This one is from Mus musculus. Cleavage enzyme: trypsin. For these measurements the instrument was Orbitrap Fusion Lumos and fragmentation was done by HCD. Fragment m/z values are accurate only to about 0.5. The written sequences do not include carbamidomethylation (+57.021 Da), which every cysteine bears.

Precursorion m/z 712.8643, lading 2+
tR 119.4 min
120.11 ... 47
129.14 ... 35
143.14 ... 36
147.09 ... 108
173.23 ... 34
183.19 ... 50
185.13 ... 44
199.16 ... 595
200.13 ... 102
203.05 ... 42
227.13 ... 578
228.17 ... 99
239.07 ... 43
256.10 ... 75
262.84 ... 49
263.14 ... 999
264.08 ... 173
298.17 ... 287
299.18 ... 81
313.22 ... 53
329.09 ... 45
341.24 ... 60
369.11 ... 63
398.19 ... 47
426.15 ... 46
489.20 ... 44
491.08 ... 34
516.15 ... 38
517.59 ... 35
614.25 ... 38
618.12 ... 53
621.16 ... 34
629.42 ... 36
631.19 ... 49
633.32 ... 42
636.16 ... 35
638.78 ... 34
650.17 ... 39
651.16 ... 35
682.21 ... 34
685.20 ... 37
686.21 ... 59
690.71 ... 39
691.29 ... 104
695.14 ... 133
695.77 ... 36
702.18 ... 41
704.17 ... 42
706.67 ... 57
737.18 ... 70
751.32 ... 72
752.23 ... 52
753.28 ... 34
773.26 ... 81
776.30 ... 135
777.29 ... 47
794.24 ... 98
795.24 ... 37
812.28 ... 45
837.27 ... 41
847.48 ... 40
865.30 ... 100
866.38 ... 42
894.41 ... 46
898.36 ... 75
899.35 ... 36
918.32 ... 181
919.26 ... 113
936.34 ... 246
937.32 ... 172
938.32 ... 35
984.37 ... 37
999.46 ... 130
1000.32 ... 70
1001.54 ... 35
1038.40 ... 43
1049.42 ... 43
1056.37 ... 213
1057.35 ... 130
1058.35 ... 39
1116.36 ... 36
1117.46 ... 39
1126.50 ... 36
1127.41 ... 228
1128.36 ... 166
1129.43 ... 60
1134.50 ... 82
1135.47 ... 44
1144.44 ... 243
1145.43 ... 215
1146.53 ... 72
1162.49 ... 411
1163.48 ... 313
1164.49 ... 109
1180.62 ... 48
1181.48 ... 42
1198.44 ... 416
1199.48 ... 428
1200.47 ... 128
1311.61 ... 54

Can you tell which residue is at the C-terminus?
Phenylalanine, written F.

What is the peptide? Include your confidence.
1) LLAAGTFTHSYPF (confidence 99%)

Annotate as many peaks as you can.
- 263.14: y2
- 650.17: y5
- 751.32: y6
- 898.36: y7
- 1056.37: y9
- 1127.41: y10
- 1198.44: y11
- 1311.61: y12
- 227.13: b2
- 298.17: b3
- 369.11: b4
- 1162.49: b11
- 1038.40: y9-H2O
- 894.41: b9-H2O
- 1144.44: b11-H2O
- 199.16: a2
- 341.24: a4
- 398.19: a5
- 1134.50: a11
- 999.46: b10 or y8
- 120.11: immonium F
- 899.35: y7 isotope
- 1057.35: y9 isotope
- 1128.36: y10 isotope
- 1145.43: b11-H2O isotope
- 1163.48: b11 isotope

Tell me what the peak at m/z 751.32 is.
Ion y6 is the peak at m/z 751.32: the last 6 residues (THSYPF), charge 1+.

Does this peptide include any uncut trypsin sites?
None were missed.

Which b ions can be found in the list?
b2, b3, b4 and b11.

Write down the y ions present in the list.
y2, y5, y6, y7, y9, y10, y11 and y12.